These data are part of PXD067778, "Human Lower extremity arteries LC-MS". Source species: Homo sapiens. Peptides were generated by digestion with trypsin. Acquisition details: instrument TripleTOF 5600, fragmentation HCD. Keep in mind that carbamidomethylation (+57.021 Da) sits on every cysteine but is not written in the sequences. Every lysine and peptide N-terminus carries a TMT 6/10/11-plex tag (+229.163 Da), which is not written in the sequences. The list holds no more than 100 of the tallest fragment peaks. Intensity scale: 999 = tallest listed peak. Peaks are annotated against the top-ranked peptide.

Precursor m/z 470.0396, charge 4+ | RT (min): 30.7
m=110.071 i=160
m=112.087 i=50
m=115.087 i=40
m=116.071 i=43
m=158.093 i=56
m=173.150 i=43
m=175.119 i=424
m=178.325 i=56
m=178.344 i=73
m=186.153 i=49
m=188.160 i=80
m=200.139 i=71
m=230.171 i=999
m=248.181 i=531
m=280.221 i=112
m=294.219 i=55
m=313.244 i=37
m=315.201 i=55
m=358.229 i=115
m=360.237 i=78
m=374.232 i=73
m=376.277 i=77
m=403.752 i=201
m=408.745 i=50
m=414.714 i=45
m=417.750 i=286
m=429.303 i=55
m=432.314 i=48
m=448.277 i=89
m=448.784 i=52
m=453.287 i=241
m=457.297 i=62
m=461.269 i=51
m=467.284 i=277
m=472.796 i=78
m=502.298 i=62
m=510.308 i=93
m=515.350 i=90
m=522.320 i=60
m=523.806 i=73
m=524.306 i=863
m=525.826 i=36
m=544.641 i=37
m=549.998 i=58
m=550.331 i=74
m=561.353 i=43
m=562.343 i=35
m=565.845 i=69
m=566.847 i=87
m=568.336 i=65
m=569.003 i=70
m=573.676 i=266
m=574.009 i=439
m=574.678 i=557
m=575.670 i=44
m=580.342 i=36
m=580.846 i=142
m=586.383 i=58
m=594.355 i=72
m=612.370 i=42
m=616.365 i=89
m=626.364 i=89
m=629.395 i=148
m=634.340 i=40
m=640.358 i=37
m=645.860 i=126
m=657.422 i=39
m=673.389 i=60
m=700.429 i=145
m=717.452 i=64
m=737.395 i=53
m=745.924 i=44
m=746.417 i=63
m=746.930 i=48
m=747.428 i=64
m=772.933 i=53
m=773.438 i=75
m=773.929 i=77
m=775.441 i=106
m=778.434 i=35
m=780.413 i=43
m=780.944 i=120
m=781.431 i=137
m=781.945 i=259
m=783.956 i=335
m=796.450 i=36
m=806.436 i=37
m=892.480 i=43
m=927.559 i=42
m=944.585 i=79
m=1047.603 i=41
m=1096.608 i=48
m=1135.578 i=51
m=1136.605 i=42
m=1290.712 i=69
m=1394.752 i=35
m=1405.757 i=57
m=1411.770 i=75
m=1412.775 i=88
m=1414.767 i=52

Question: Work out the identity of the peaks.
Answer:
y1 +R	175.119
y4 +ANK	717.452
y6 +NL	944.585
y6++	472.796
y8++ +SV	565.845
y9 +C	1290.712
y9++	645.860
b1++ +K	294.219
b2++ +C	374.232
b3++ +S	417.750
b4++ +V	467.284
b5 +N	1047.603
b5++	524.306
b6++ +L	580.846
b7++ +A	616.365
b8++ +N	673.389
y1-NH3	158.093
y2-NH3	515.350
y3-NH3	629.395
y3-NH3++	315.201
y4-NH3	700.429
y6-NH3	927.559
b3-H2O++	408.745
immonium R-NH3	112.087
intact tag	230.171

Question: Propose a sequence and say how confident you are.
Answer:
1. KCSVNLANKR (prob. 99%)

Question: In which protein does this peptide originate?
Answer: Isoform 1 of Four and a half LIM domains protein 1 (FHL1, Q13642-1), residues 254 to 263; number of other genes with the same peptide: 2.

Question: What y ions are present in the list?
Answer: y1, y4, y6, y8 and y9.

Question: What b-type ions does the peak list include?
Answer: b1, b2, b3, b4, b5, b6, b7 and b8.